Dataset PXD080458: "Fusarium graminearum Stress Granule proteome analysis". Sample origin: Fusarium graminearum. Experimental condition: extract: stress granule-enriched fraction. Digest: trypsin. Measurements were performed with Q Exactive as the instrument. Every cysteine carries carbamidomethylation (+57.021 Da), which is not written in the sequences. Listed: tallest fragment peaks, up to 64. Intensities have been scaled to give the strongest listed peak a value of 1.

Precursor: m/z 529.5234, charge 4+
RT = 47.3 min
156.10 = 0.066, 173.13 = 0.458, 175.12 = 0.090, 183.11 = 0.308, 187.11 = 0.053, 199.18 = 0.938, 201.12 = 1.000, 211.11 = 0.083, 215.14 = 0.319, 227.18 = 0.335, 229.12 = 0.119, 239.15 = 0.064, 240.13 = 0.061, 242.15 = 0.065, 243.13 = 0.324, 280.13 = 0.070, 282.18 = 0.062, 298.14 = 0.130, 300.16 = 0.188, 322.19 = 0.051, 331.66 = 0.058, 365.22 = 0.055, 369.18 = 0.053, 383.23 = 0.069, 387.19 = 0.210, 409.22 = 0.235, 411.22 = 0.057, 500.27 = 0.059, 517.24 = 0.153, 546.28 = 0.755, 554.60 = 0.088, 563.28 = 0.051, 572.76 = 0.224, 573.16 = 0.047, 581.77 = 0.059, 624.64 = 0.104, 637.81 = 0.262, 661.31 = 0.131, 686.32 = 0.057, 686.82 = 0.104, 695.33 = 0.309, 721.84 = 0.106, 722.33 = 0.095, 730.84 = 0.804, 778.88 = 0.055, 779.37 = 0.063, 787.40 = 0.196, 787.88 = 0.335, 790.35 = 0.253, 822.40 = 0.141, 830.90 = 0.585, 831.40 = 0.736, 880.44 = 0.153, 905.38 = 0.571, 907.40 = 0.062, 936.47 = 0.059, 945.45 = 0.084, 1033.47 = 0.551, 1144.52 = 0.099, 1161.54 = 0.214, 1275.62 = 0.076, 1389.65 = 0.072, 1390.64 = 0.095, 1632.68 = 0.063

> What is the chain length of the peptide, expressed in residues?
18 amino acid residues.

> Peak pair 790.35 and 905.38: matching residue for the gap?
Gap: 115.03 | Match: aspartate (D) | Residue mass: 115.03

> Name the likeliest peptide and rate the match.
ILEVSLADLQKDEDHSFR [confident]

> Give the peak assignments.
175.12 is y(1), 322.19 is y(2), 409.22 is y(3), 546.28 is y(4), 661.31 is y(5), 790.35 is y(6), 905.38 is y(7), 1033.47 is y(8), 517.24 is y(8)++, 1161.54 is y(9), 637.81 is y(10)++, 1389.65 is y(11), 695.33 is y(11)++, 730.84 is y(12)++, 787.40 is y(13)++, 830.90 is y(14)++, 880.44 is y(15)++, 227.18 is b(2), 1144.52 is y(9)-NH3, 572.76 is y(9)-NH3++, 686.32 is y(11)-H2O++, 686.82 is y(11)-NH3++, 721.84 is y(12)-H2O++, 722.33 is y(12)-NH3++, 778.88 is y(13)-NH3++, 822.40 is y(14)-NH3++, 199.18 is a(2), 173.13 is internal-SL-CO, 183.11 is internal-SL-H2O, 187.11 is internal-VS, 201.12 is internal-SL, 211.11 is internal-EV-H2O, 215.14 is internal-LE-CO, 229.12 is internal-EV, 242.15 is internal-LQ, 243.13 is internal-LE, 300.16 is internal-LAD, 387.19 is internal-SLAD, 831.40 is y(14)++ isotope, 1390.64 is y(11) isotope

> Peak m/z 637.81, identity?
Assignment for m/z 637.81: y(10)++, i.e. the last 10 residues (LQKDEDHSFR), charge 2+.

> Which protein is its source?
Small ribosomal subunit protein eS1 (RPS1, A0A2H3HJP7, Gibberella zeae), residues 65 to 82.

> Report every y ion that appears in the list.
y1, y2, y3, y4, y5, y6, y7, y8, y9, y10, y11, y12, y13, y14 and y15.